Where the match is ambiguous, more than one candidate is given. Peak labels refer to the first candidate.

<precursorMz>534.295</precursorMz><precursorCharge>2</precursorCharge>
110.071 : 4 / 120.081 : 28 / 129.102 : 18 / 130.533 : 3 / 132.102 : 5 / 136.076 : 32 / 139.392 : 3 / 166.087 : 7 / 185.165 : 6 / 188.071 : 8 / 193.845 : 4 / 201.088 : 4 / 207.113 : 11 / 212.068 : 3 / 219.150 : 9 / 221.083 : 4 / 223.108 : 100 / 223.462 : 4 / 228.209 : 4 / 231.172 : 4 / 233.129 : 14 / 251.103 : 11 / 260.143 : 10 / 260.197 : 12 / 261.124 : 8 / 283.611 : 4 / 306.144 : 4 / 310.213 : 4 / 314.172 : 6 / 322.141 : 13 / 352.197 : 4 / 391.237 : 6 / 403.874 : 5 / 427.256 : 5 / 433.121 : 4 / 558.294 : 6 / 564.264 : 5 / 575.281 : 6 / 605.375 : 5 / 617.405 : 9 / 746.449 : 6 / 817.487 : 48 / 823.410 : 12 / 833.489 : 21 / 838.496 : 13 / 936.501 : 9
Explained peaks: y1 (132.102); y2 (260.197); y3 (391.237); y5 (617.405); y6 (746.449); y7 (817.487); b2 (251.103); b3 (322.141); b5 (564.264); a2 (223.108); int(AE) (201.088); int(MK) (260.143); int(AEL) (314.172); int(AELI) (427.256); imm. Y (136.076)
Best candidate: SYAELIMKL - 99%
Molecular formula: C49H82N10O14S | Calculated monoisotopic mass: 1066.5733 Da | Intensity explained: 54% | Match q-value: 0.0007 | Source protein: Ectopic P granules protein 5 homolog (EPG5, Q9HCE0) | Protein's organism: Homo sapiens | Measured neutral mass: 1066.575 Da

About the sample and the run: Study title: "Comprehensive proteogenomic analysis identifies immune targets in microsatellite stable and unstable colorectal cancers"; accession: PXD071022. The analysed material came from Homo sapiens. Recorded for this sample: material: primary tumor tissue (colon); clinical group: colorectal adenocarcinoma; extract: HLA class I peptides (W6/32 immunoprecipitation). The analysis was done without digesting the sample with a protease. The instrument was Orbitrap Ascend.